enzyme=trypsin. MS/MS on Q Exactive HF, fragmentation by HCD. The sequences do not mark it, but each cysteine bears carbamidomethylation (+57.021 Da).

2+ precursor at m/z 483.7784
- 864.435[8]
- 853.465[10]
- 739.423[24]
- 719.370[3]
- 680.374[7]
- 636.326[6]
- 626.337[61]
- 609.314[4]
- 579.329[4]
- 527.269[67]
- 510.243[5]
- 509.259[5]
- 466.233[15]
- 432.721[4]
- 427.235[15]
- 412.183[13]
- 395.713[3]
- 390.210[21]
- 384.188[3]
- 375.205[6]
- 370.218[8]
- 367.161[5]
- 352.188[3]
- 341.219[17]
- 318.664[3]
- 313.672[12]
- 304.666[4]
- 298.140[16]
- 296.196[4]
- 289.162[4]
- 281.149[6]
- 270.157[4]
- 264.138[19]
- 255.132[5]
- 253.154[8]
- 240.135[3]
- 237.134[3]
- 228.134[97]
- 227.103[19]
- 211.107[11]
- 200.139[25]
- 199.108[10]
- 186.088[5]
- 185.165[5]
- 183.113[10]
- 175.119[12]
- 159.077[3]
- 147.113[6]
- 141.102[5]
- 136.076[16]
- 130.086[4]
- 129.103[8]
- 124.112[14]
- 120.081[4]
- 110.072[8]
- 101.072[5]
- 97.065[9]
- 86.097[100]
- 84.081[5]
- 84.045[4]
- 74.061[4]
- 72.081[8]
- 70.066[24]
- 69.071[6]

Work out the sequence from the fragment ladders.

The precursor, m/z 483.7784 with charge state 2+, has neutral mass 965.542 Da.

y series, C-terminal end first, starting from the mass of water plus a proton (19.018):
y1 175.119: +156.101 = R
y2 289.162: +114.043 = N
y3 390.210: +101.048 = T
y4 527.269: +137.059 = H
y5 626.337: +99.068 = V
y6 739.423: +113.086 = L/I
y7 853.465: +114.042 = N
Subtract the last y ion from the whole peptide (MH+): 113.08 = L/I

Here is the b series, read from the N-terminus and starting from a proton (1.007):
b2 228.134: +227.127 = possibly A + R, or L/I + N, or Q + V (order not shown)
b3 341.219: +113.085 = L/I

We match the spectrum to INIVHTNR, calculated mass 965.541 Da. The steps do not tell L from I, so the letters chosen there are not shown by the ladders.

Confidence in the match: very high, 99%
Interpreted peaks: 72.081 = V immonium, 74.061 = T immonium, 86.097 = L/I immonium, 110.072 = H immonium, 175.119 = y(1), 200.139 = a(2), 211.107 = b(2)-NH3, 228.134 = b(2), 237.134 = internal VH, 255.132 = y(4)-H2O^2, 264.138 = y(4)^2, 289.162 = y(2), 304.666 = y(5)-H2O^2, 313.672 = y(5)^2, 341.219 = b(3), 370.218 = y(6)^2, 390.210 = y(3), 427.235 = y(7)^2, 509.259 = y(4)-H2O, 510.243 = y(4)-NH3, 527.269 = y(4), 609.314 = y(5)-NH3, 626.337 = y(5), 739.423 = y(6), 853.465 = y(7)